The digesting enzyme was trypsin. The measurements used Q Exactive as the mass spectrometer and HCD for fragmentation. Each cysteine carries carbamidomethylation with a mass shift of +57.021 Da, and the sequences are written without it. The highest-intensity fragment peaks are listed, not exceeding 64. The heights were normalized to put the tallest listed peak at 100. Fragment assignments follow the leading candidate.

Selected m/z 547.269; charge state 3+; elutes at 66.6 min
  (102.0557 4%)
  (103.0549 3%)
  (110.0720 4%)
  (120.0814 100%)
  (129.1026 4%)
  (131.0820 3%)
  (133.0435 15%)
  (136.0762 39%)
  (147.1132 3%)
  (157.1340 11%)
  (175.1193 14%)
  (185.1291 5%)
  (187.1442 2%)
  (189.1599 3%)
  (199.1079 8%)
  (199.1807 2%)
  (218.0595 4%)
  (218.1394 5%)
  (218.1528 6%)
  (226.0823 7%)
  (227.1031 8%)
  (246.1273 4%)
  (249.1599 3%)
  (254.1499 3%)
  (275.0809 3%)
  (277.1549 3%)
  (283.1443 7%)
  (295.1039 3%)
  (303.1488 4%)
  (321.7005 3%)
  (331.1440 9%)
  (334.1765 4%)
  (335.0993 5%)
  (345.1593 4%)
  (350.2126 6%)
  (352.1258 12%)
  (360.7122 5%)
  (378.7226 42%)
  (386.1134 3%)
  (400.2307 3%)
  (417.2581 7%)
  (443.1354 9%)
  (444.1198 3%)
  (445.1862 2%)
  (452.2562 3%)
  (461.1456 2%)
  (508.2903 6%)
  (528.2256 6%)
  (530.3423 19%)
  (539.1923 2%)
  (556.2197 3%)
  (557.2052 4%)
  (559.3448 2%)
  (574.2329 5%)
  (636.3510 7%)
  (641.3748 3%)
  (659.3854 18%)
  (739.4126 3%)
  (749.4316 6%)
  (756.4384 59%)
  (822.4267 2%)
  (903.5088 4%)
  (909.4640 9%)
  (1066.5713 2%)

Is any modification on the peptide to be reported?
Yes. On the peptide: a diglycine remnant of ubiquitin on K11.

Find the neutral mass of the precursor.
1638.785 Da, which is the difference m/z − 1.00728 multiplied by 3.

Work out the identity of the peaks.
[(102.0557, "a1"), (120.0814, "immonium F"), (133.0435, "immonium C(cam)"), (136.0762, "immonium Y"), (175.1193, "y1"), (199.1079, "int(PE-28)"), (218.0595, "int(CG)"), (226.0823, "b2-18"), (227.1031, "int(PE)"), (249.1599, "int(IY-28)"), (275.0809, "int(NC)"), (277.1549, "int(IY)"), (331.1440, "int(CGI)"), (334.1765, "int(GIY)"), (378.7226, "y5^2"), (386.1134, "b3-18"), (400.2307, "y2-17"), (417.2581, "y2"), (443.1354, "b4-18"), (444.1198, "b4-17"), (445.1862, "int(NCGI)"), (452.2562, "y6^2"), (461.1456, "b4"), (530.3423, "y3"), (556.2197, "b5-18"), (557.2052, "b5-17"), (574.2329, "b5"), (641.3748, "y4-18"), (659.3854, "y4"), (739.4126, "y5-17"), (756.4384, "y5"), (903.5088, "y6"), (1066.5713, "y7")]

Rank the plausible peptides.
ENCGIYFPEIK[+114.0429]R (confidence 99%)

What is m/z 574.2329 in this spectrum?
The peak at m/z 574.2329 is the ion b5, which here means the first 5 residues (ENCGI), charge 1+.

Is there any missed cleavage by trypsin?
None present.

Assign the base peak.
The annotation at m/z 120.0814 is immonium F, which stands for the immonium ion of phenylalanine.

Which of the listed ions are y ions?
y1, y2, y3, y4, y5, y6 and y7.